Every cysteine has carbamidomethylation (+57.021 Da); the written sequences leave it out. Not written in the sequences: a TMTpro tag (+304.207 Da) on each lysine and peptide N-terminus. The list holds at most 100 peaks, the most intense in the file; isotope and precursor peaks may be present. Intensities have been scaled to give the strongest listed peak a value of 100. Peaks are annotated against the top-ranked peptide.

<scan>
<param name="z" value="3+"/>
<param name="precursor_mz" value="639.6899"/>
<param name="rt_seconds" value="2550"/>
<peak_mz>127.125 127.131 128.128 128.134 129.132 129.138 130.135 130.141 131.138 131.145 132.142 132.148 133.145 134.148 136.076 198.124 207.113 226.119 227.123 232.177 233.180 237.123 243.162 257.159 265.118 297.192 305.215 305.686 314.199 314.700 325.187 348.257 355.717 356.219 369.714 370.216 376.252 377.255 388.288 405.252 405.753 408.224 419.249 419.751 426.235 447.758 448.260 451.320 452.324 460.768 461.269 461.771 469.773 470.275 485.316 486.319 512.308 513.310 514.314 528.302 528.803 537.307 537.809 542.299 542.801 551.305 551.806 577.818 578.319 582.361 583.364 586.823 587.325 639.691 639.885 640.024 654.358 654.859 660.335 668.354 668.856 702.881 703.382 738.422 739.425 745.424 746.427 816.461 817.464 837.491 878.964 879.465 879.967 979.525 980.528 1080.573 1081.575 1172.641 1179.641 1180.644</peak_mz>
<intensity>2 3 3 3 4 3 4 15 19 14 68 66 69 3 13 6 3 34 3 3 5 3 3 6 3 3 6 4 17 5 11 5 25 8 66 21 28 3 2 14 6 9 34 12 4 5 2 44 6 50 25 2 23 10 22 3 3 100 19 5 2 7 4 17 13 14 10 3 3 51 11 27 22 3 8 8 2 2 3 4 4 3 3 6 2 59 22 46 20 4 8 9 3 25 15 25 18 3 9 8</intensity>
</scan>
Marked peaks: 451.32 y1; 582.36 y2; 745.42 y3; 816.46 y4; 979.53 y5; 1080.57 y6; 1179.64 y7; 654.36 y8^2+; 702.88 y9^2+; 376.25 b1; 513.31 b2; 257.16 b2^2+; 305.69 b3^2+; 738.42 b4; 369.71 b4^2+; 837.49 b5; 419.25 b5^2+; 469.77 b6^2+; 551.31 b7^2+; 1172.64 b8; 586.82 b8^2+; 668.35 b9^2+; 460.77 b6-H2O^2+; 542.30 b7-H2O^2+; 577.82 b8-H2O^2+; 348.26 a1; 485.32 a2; 639.69 precursor^3+; 198.12 int. PQ-CO; 226.12 int. PQ; 237.12 int. TY-CO; 265.12 int. TY; 325.19 int. PQV; 426.24 int. PQVT; 660.34 int. PQVTYA; 136.08 imm(Y); 305.22 intact tag; 127.13 tag reporter; 127.13 tag reporter; 128.13 tag reporter; 128.13 tag reporter; 129.13 tag reporter; 129.14 tag reporter; 130.14 tag reporter; 130.14 tag reporter; 131.14 tag reporter; 131.15 tag reporter; 132.14 tag reporter; 132.15 tag reporter; 133.15 tag reporter; 134.15 tag reporter; 227.12 int. PQ isotope; 370.22 b4^2+ isotope; 377.26 b1 isotope; 419.75 b5^2+ isotope; 452.32 y1 isotope; 461.27 b6-H2O^2+ isotope; 461.77 b6-H2O^2+ 2nd isotope; 470.28 b6^2+ isotope; 486.32 a2 isotope; 514.31 b2 isotope; 542.80 b7-H2O^2+ isotope; 551.81 b7^2+ isotope; 578.32 b8-H2O^2+ isotope; 583.36 y2 isotope; 587.33 b8^2+ isotope; 654.86 y8^2+ isotope; 668.86 b9^2+ isotope; 703.38 y9^2+ isotope; 739.43 b4 isotope; 746.43 y3 isotope; 817.46 y4 isotope; 980.53 y5 isotope; 1081.58 y6 isotope; 1180.64 y7 isotope
Putative peptide: AHPQVTYAYMK, very strong, 99%
PTMs: only the fixed ones; Chemical formula: C76[13C]14H139N17[15N]4O22S; Precursor mass error: +0.2 ppm; Explained intensity: 89%; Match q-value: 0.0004; Protein: Serine/threonine-protein kinase mTOR (Mtor, Q9JLN9); Specificity: one end was not made by the enzyme; Stretches of unproven order: none

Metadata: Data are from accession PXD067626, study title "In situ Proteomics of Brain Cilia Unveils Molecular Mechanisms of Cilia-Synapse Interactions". Organism of origin: Mus musculus. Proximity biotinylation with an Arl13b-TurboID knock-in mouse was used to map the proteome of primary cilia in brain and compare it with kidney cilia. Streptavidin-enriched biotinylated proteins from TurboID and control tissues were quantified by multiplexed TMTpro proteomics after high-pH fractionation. The sample: extract: streptavidin-enriched biotinylated proteins; fraction: fraction 9. Digestion of the proteins employed trypsin. Fragmentation was done with HCD.